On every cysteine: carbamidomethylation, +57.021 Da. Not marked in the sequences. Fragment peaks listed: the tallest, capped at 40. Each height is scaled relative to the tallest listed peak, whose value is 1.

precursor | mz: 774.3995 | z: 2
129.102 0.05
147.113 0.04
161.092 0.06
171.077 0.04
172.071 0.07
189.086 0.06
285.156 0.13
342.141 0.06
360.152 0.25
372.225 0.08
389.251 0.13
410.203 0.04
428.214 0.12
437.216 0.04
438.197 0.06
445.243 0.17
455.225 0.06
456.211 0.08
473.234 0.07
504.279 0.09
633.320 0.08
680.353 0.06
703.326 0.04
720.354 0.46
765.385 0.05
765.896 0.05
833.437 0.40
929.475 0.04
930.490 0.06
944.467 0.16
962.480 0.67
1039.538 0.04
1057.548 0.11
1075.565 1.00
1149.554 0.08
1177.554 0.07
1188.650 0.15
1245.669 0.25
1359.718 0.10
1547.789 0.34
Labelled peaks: 147.113 [y1] | 389.251 [y3] | 504.279 [y4] | 633.320 [y5] | 720.354 [y6] | 833.437 [y7] | 962.480 [y8] | 1075.565 [y9] | 1188.650 [y10] | 1245.669 [y11] | 1359.718 [y12] | 189.086 [b2] | 360.152 [b4] | 473.234 [b5] | 129.102 [y1-18] | 372.225 [y3-17] | 703.326 [y6-17] | 944.467 [y8-18] | 1057.548 [y9-18] | 171.077 [b2-18] | 342.141 [b4-18] | 455.225 [b5-18] | 456.211 [b5-17] | 161.092 [a2] | 445.243 [a5] | 1547.789 [parent] | 172.071 [internal NG] | 285.156 [internal NGL]
Peptide: STNGLLEISEDNKK
Confidence: 0.99
Not ruled out: none
PTMs: none; Precursor error: +0.4 ppm; Bond coverage: 11 of 13; From protein: La protein homolog (LOC113506909, A0A7E5WXI8); Position in protein: 89-102; Species: Trichoplusia ni

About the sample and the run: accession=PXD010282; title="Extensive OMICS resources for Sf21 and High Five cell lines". Organisms in this study: Spodoptera frugiperda and Trichoplusia ni. The sample: strain: High Five; material: cells; extract: tryptic peptides, high pH reversed-phase prefractionated; method: MaxQuant Andromeda peak list, HCD FTMS. Cleavage enzyme: trypsin. Peaks come from MaxQuant's processed lists, in which most multiply charged fragments are given as 1+.